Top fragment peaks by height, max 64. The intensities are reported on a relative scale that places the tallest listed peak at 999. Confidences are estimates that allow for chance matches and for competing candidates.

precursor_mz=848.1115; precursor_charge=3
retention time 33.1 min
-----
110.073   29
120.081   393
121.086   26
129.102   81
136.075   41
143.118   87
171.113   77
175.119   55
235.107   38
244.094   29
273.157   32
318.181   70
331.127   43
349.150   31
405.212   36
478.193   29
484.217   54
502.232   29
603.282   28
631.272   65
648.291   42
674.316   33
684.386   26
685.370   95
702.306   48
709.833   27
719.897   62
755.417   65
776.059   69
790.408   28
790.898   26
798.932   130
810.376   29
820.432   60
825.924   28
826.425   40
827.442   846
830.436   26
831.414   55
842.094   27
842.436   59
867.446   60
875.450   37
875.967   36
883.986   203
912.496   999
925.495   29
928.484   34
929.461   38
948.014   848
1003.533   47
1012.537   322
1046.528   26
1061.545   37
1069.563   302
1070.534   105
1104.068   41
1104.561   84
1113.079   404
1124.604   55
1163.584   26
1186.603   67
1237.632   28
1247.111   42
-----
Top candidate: GLFSNEAGLGSAAIASAAAQNRNPVR
Match probability: 99%
Could also be: nothing close
Molecular formula: C107H176N36O36
Calculated mass: 2541.3048 Da
Explained intensity: 80%
Cleavages seen: 12 of 25
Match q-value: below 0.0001
Order not fixed by the main ion series: G1-L2, S11-A12, I14-V25
Identified fragments:
  120.08 immonium F
  121.09 immonium F+i
  143.12 a2
  171.11 b2
  175.12 y1
  235.11 int. FS
  244.09 int. NE
  318.18 b3
  331.13 int. SNE
  349.15 int. FSN
  405.21 b4
  478.19 int. FSNE
  502.23 b5-17
  631.27 b6-17
  648.29 b6
  684.39 y13^2
  702.31 b7-17
  719.90 y14^2
  798.93 y16^2
  827.44 y17^2
  842.44 precursor-17^3
  883.99 y18^2
  912.50 y19^2
  948.01 y20^2
  1003.53 y21-18^2
  1012.54 y21^2
  1069.56 y22^2
  1104.07 y23-18^2
  1104.56 y23-17^2
  1113.08 y23^2
  1186.60 y24^2
  1237.63 y12-17

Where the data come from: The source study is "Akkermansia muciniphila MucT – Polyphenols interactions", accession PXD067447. The sample is from Akkermansia muciniphila ATCC BAA-835. Cell pellets lysed by sonication in Tris buffer, proteins reduced, alkylated and trypsin digested; peptides analysed by nanoLC-MS/MS on an nLC1000 with an Orbitrap Exploris 480. Recorded for this sample: strain: MucT (ATCC BAA-835); material: cells; medium: basal medium; treatment: vehicle control; time: 21 h. The peptides result from digestion with trypsin. The instrument in this experiment was Orbitrap Exploris 480; ions were fragmented by HCD.